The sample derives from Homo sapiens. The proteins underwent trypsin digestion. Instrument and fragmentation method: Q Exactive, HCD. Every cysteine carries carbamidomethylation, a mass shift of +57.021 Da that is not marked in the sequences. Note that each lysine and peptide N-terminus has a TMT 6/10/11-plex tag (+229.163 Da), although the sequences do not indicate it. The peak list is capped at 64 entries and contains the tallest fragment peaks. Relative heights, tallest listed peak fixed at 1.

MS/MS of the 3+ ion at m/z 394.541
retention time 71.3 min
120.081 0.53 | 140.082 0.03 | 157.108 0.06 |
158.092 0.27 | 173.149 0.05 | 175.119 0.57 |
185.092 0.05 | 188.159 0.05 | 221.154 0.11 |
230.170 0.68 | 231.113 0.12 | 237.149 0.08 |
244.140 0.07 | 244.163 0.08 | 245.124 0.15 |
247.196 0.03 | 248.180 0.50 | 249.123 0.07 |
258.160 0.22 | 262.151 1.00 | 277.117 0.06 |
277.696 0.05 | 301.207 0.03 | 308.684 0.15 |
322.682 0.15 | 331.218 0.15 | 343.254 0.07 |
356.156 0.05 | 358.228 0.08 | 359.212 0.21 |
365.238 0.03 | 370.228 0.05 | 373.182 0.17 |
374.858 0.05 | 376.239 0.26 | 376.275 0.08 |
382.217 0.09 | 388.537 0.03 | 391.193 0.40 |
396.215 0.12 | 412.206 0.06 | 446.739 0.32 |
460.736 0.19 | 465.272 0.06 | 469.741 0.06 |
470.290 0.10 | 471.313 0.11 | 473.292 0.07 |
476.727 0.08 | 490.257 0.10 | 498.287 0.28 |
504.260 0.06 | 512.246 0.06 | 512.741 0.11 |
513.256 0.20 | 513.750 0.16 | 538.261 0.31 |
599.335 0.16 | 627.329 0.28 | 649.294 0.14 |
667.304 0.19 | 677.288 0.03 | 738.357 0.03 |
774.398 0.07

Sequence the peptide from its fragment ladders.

Converting the precursor at m/z 394.541 (3+) to neutral mass gives 1180.601 Da.

For the y series, read from the C-terminus and start from water plus a proton (19.018):
y1 175.119: +156.101 = R
y2 262.151: +87.032 = S
y3 391.193: +129.042 = E
y4 538.261: +147.068 = F
y5 667.304: +129.043 = E
Beyond the last y ion, up to the whole peptide (MH+): 514.30 = a gap that could be E + R, or V + W, after taking off the terminal +229.16

That gives <gap 514.30>EFESR; these steps do not settle the rest.

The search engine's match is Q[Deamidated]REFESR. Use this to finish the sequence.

Gap 514.30 -> [TMT6plex]-Q[Deamidated]R (514.307)
The peptide's calculated mass is 1180.604 Da.

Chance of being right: 0.99
Assignments: 120.081 -> imm(F) | 157.108 -> y1-H2O | 158.092 -> y1-NH3 | 175.119 -> y1 | 230.170 -> intact tag | 244.140 -> y2-H2O | 245.124 -> y2-NH3 | 249.123 -> int(EF-CO) | 258.160 -> b2²⁺ | 262.151 -> y2 | 277.117 -> int(EF) | 322.682 -> b3²⁺ | 331.218 -> a1 | 359.212 -> b1 | 373.182 -> y3-H2O | 388.537 -> parent-H2O³⁺ | 391.193 -> y3 | 396.215 -> b4²⁺ | 412.206 -> y6²⁺ | 460.736 -> b5²⁺ | 498.287 -> b2-NH3 | 538.261 -> y4 | 627.329 -> b3-NH3 | 649.294 -> y5-H2O | 667.304 -> y5 | 774.398 -> b4-NH3